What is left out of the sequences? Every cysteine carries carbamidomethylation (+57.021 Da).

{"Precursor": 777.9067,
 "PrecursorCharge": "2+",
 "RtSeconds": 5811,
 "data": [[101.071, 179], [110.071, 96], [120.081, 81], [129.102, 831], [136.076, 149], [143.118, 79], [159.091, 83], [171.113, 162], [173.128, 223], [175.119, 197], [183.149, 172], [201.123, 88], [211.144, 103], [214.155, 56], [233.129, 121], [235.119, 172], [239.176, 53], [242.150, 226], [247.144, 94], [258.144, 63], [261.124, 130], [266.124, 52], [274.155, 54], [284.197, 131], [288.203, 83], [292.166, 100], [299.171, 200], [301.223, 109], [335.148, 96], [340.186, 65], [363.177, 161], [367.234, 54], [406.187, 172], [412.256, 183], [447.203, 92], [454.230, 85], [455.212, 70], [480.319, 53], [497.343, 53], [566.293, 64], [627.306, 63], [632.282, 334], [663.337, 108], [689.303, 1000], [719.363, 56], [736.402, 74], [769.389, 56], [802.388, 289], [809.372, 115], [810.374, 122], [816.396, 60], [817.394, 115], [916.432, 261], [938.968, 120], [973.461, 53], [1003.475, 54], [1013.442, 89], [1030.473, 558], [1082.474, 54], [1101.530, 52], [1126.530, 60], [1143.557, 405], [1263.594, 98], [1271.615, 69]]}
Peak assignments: 175.119 [y1], 335.148 [y2], 406.187 [y3], 632.282 [y5], 689.303 [y6], 802.388 [y7], 916.432 [y8], 1030.473 [y9], 1143.557 [y10], 1271.615 [y11], 171.113 [b2], 284.197 [b3], 412.256 [b4], 1013.442 [y9-NH3], 1126.530 [y10-NH3], 627.306 [y11-H2O++], 736.402 [b7-NH3], 143.118 [a2], 769.389 [precursor-NH3++], 214.155 [int(LQ-CO)], 242.150 [int(LQ)], 299.171 [int(GLQ)], 101.071 [immonium Q]
Possible sequences:
1) LGLQLNNLGPEACR, probability 99%
Calculated mass: 1553.7984 Da; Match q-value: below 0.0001; Observed mass: 1553.799 Da; Order taken from the database: L1-G2, P10-E11

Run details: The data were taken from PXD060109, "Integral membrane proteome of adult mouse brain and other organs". Species: Mus musculus. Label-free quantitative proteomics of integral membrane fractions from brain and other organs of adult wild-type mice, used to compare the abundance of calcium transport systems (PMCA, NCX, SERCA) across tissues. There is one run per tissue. Sample details: genotype: wild type; material: heart; extract: integral membrane fraction (carbonate-extracted); time: adult. Protease: trypsin.